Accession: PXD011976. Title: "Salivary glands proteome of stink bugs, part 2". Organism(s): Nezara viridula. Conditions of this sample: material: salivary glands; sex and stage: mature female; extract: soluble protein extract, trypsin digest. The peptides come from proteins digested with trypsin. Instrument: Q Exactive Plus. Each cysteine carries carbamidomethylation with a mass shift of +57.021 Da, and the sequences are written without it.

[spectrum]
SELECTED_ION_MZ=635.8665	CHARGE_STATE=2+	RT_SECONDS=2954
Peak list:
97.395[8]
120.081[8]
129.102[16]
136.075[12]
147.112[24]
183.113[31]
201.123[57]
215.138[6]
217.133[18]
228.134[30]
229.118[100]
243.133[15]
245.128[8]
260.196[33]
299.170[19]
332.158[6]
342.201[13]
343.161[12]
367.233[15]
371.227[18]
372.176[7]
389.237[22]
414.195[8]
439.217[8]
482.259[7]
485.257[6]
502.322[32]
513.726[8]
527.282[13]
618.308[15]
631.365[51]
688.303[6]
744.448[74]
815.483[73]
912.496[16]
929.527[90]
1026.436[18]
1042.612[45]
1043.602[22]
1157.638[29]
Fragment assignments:
y1-H2O+: 129.102
y1+: 147.112
b2+: 228.134
y2+: 260.196
int. LID: 342.201
y3-H2O+: 371.227
int. ELE: 372.176
y3+: 389.237
b4-NH3+: 439.217
int. ELEI: 485.257
y4+: 502.322
y5+: 631.365
y7+: 815.483
y8-H2O+: 912.496
y9+: 1043.602
What it could be: {"NLIDLAELEIK": "80%", "NLIDALELEIK": "20%"}
Two adjacent residues could be the other way round.